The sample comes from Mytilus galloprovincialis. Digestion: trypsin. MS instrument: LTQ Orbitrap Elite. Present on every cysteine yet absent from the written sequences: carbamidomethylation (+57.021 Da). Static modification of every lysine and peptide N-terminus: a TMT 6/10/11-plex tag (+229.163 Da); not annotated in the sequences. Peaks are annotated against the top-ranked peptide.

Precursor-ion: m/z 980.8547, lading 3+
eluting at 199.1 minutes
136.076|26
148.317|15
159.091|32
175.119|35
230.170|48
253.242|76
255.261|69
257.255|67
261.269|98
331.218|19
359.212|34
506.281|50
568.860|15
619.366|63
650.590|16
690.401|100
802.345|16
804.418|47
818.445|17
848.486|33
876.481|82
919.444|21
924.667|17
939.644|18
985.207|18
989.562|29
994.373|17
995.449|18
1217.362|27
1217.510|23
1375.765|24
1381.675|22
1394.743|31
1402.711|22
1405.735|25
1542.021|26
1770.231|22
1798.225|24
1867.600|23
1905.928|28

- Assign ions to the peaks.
  y(1)+ +R (175.119), y(7)+ (804.418), y(8)+ +D (919.444), y(10)+ +VK (1375.765), b(1)+ +E (359.212), b(2)+ +F (506.281), b(3)+ +L (619.366), b(4)+ +A (690.401), b(5)+ +W (876.481), b(6)+ +L (989.562), a(1)+ (331.218), a(5)+ (848.486), immonium Y (136.076), immonium W (159.091), whole tag (230.170)

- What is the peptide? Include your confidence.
  EFLAWLYNDSPVKDTVVTNDR (99%)

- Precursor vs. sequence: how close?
  The mass error is -0.4 ppm, as the calculated m/z is 980.8551.

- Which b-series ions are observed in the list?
  b1, b2, b3, b4, b5 and b6.